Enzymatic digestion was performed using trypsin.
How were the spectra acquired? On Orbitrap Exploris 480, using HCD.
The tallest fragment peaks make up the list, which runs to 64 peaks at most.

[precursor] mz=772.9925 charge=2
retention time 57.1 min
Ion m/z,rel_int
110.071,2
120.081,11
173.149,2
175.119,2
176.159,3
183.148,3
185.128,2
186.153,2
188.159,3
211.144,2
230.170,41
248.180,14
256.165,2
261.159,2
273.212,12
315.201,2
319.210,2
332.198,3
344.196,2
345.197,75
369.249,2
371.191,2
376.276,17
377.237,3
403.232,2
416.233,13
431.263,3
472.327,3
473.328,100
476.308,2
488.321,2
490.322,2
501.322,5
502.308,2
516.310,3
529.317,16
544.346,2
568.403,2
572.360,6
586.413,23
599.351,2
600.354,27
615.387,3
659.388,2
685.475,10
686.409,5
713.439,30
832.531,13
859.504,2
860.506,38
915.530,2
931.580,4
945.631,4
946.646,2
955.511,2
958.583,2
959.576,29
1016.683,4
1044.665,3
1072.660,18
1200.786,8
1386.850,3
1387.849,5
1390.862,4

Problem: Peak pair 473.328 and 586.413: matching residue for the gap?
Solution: The residue mass of leucine or isoleucine (L/I) is 113.084, which matches the gap of 113.085.

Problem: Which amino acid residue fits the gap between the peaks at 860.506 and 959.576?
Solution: The gap comes to 99.070. The residue that fits is valine (V), residue mass 99.068.

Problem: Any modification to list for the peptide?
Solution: Yes, it bears a TMT 6/10/11-plex tag on the N-terminus, deamidation on N1 and a TMT 6/10/11-plex tag on K10.

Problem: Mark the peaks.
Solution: 376.276 = y1 +K(+229.16), 473.328 = y2 +P, 586.413 = y3 +L, 685.475 = y4 +V, 945.631 = y6 +LF, 1200.786 = y9 +ALA, 345.197 = b1 +(+229.16)-N(+0.98), 416.233 = b2 +A, 529.317 = b3 +L, 600.354 = b4 +A, 713.439 = b5 +L, 860.506 = b6 +F, 959.576 = b7 +V, 1072.660 = b8 +L, 568.403 = y3-H2O, 501.322 = a3, 572.360 = a4, 931.580 = a7, 1044.665 = a8, 183.148 = internal LP-CO, 185.128 = internal AL, 211.144 = internal LP, 256.165 = internal ALA, 261.159 = internal LF, 332.198 = internal ALF, 369.249 = internal ALAL, 431.263 = internal ALFV, 120.081 = F immonium, 230.170 = whole tag

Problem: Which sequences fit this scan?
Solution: (+229.16)-N(+0.98)ALALFVLPK(+229.16)
Estimated probability: 0.99
Close rivals: none

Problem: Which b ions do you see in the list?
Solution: b1, b2, b3, b4, b5, b6, b7 and b8.

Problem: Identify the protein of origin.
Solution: Thyroxine-binding globulin (SERPINA7, P05543), residues 264 to 273.

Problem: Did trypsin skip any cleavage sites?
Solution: Zero.